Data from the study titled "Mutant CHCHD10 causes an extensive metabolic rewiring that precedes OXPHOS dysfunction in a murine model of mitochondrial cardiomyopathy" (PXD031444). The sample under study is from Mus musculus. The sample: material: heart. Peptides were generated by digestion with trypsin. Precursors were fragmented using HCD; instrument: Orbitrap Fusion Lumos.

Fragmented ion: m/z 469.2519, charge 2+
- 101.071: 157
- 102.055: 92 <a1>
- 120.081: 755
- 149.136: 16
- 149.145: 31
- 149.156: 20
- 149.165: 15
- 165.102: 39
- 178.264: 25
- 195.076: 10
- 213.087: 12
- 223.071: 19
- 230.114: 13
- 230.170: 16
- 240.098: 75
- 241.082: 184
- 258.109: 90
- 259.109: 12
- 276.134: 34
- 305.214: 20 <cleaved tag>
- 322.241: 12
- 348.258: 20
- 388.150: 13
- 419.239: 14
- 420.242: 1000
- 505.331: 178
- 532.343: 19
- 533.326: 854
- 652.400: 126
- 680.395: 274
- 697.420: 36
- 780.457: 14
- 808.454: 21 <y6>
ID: (ac)-SDAGGGK(tmtpro) [0.60]